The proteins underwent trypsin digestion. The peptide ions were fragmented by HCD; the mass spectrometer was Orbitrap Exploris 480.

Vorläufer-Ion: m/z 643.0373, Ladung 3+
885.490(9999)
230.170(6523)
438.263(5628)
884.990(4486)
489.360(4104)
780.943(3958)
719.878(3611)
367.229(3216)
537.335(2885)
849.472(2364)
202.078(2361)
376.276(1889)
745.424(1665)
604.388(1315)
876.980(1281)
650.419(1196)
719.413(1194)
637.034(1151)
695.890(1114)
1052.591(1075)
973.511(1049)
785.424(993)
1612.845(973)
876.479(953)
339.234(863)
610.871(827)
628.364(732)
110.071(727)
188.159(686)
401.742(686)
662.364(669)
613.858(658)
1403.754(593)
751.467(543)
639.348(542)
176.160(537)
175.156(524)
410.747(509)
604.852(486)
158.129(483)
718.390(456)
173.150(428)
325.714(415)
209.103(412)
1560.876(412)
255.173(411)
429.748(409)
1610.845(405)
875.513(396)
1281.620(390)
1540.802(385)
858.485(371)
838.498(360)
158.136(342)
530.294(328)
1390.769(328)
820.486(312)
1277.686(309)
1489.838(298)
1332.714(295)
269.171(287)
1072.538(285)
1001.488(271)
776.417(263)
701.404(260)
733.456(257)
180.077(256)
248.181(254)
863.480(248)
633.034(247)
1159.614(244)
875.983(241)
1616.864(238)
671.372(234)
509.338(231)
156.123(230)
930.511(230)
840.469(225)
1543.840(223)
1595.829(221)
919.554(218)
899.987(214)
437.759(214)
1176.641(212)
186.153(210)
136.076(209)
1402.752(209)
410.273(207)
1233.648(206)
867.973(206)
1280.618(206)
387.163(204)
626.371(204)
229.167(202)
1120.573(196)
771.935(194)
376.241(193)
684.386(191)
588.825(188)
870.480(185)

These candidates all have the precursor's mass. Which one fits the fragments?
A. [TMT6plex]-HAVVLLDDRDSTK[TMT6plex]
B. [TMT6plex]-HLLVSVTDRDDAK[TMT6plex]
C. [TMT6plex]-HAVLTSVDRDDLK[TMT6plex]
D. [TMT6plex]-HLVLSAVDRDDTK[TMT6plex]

It is C, [TMT6plex]-HAVLTSVDRDDLK[TMT6plex]. Matched ions (b and y): 12 for A, 5 for B, 29 for C and 7 for D.

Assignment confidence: very strong, 99%
Fragment matches:
| m/z | ion |
|---|---|
| 110.07 | imm. H |
| 230.17 | tag ion |
| 269.17 | b3²⁺ |
| 325.71 | b4²⁺ |
| 339.23 | a1 |
| 367.23 | b1 |
| 376.24 | b5²⁺ |
| 376.28 | y1 |
| 387.16 | DRD internal |
| 410.27 | a2 |
| 410.75 | b6-H2O²⁺ |
| 429.75 | y5-NH3²⁺ |
| 438.26 | b2 |
| 489.36 | y2 |
| 509.34 | a3 |
| 537.34 | b3 |
| 588.83 | y8²⁺ |
| 604.39 | y3 |
| 604.85 | b9²⁺ |
| 637.03 | precursor-H2O³⁺ |
| 639.35 | y9²⁺ |
| 650.42 | b4 |
| 662.36 | b10²⁺ |
| 695.89 | y10²⁺ |
| 701.40 | y4-H2O |
| 719.41 | y4 |
| 719.88 | b11²⁺ |
| 733.46 | b5-H2O |
| 745.42 | y11²⁺ |
| 751.47 | b5 |
| 771.94 | y12-H2O²⁺ |
| 776.42 | b12²⁺ |
| 780.94 | y12²⁺ |
| 820.49 | b6-H2O |
| 838.50 | b6 |
| 858.49 | y5-NH3 |
| 875.51 | y5 |
| 919.55 | b7-H2O |
| 973.51 | y6-NH3 |
| 1052.59 | b8 |
| 1159.61 | y8-NH3 |
| 1176.64 | y8 |
| 1277.69 | y9 |
| 1390.77 | y10 |
| 1489.84 | y11 |
| 1543.84 | y12-NH3 |
| 1560.88 | y12 |